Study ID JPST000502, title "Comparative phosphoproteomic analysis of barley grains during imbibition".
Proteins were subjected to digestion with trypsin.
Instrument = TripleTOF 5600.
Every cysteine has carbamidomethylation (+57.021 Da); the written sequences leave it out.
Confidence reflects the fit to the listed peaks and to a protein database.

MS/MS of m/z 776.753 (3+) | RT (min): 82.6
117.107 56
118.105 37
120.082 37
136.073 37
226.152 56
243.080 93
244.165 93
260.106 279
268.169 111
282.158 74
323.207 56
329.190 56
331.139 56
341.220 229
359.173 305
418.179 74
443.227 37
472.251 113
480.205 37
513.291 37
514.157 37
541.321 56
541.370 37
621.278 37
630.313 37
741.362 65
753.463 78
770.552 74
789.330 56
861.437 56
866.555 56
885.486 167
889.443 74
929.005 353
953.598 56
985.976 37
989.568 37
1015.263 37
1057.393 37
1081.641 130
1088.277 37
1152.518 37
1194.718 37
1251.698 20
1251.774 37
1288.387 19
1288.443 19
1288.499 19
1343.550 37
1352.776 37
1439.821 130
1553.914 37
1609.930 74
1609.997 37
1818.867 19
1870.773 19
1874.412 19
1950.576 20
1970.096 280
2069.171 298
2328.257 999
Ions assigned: 244.165: y2, 341.220: y3, 753.463: y7, 866.555: y8, 1081.641: y11, 541.321: y11++, 1194.718: y12, 1352.776: y14, 1439.821: y15, 1609.930: y17, 885.486: y18++, 929.005: y19++, 1970.096: y20, 2069.171: y21, 260.106: b2, 359.173: b3, 472.251: b4, 889.443: b8, 323.207: y3-H2O, 861.437: a8, 2328.257: precursor, 418.179: internal-LSCG
First choice: VCVLSCGISTGLGASINVAKPPK (very strong, 99%)
Modifications: only the fixed ones
Formula: C100H174N28O31S2
Monoisotopic mass: 2327.2341 Da
Precursor neutral mass: 2327.237 Da
Residues whose order the peaks leave open: V1-C2, G7-I8, T10-G11, G13-S15, N17-K20, P22-K23